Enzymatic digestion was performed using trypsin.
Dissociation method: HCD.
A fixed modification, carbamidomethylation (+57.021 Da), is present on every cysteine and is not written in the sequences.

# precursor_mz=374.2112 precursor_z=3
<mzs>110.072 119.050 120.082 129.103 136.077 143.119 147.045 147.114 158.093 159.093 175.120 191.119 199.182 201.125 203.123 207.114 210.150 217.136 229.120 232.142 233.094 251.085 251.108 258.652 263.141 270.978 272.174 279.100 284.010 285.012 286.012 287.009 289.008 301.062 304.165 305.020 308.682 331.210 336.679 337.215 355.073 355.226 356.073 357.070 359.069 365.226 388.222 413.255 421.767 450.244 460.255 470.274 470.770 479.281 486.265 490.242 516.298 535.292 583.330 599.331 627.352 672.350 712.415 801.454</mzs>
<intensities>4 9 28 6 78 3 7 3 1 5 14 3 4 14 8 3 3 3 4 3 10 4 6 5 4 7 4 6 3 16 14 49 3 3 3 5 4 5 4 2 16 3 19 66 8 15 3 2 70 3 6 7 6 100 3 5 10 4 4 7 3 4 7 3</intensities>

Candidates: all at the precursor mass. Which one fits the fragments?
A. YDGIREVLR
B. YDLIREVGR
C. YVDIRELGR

Answer: B (YDLIREVGR).

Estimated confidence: near certain
Explained peaks: 136.077: Imm-Y, 158.093: y1-NH3, 175.120: y1, 201.125: internal DL-CO, 229.120: internal DL, 232.142: y2, 279.100: b2, 308.682: y5^2, 331.210: y3, 365.226: y6^2, 413.255: y7-NH3^2, 421.767: y7^2, 460.255: y4, 470.274: y8-H2O^2, 470.770: y8-NH3^2, 479.281: y8^2, 599.331: y5-NH3, 712.415: y6-NH3